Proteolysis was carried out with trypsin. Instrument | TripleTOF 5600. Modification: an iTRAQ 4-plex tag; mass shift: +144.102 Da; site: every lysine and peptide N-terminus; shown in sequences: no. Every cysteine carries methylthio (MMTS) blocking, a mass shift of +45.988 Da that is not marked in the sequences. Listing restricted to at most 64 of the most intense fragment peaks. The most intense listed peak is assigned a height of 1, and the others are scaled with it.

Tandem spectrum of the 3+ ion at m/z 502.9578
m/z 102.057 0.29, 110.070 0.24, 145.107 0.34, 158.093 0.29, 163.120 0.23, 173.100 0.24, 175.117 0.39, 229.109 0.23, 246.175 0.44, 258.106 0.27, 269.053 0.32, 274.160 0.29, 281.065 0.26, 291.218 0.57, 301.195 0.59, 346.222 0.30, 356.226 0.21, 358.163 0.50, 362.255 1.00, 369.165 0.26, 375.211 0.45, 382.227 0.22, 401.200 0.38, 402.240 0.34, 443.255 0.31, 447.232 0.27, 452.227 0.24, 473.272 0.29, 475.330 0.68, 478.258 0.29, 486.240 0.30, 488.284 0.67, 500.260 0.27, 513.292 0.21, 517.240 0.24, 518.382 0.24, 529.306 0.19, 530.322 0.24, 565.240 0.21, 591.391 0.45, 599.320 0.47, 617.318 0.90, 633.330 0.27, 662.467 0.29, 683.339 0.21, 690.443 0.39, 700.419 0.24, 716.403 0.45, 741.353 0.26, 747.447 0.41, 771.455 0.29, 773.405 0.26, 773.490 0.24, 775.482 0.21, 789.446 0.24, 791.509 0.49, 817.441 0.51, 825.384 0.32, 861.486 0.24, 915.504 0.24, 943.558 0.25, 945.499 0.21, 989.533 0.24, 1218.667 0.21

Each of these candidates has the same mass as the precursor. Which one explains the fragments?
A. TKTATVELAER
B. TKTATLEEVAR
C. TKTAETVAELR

(A)
Count of matched b and y ions: 7 for A, 5 for B and 5 for C.

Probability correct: 0.99
Peak annotations:
y(1)-NH3 158.09
y(1) 175.12
b(3)-H2O++ 301.20
y(4) 488.28
y(5)-H2O 599.32
y(5) 617.32
b(4) 690.44
y(6) 716.40
b(5)-H2O 773.49
y(7) 817.44
y(9) 989.53